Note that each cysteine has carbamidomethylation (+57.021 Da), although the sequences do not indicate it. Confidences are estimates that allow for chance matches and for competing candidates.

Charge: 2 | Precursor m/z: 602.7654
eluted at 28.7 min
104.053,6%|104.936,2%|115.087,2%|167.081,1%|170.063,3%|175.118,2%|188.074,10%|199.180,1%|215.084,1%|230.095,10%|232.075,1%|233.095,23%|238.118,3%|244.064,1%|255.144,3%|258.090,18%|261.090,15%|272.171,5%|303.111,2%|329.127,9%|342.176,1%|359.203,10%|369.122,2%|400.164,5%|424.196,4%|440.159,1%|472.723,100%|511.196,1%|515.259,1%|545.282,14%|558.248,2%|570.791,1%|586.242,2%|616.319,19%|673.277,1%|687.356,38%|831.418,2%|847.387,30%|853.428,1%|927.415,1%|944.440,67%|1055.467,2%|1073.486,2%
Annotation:
- 175.118: y1
- 272.171: y2
- 359.203: y3
- 545.282: y4
- 616.319: y5
- 687.356: y6
- 847.387: y7
- 424.196: y7^2+
- 944.440: y8
- 472.723: y8^2+
- 1073.486: y9
- 261.090: b2
- 255.144: y2-17
- 342.176: y3-17
- 927.415: y8-17
- 1055.467: y9-18
- 233.095: a2
- 230.095: int PC-28
- 232.075: int CA
- 258.090: int PC
- 303.111: int CAA
- 329.127: int PCA
- 400.164: int PCAA
- 586.242: int PCAAW
- 673.277: int PCAAWS
- 104.053: imm M
Proposed peptides:
1. MEPCAAWSPR - very strong
Mods: only the fixed ones; Molecular formula: C51H77N15O15S2; Calculated monoisotopic mass: 1203.5165 Da; Explained intensity: 92%; Bonds covered: 9 of 9; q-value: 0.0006; Measured neutral mass: 1203.516 Da

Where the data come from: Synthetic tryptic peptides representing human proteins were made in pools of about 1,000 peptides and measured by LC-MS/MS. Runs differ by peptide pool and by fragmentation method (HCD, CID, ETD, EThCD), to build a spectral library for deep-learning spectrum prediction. Fragmentation: HCD; instrument: Orbitrap Fusion ETD. Source: synthetic peptides.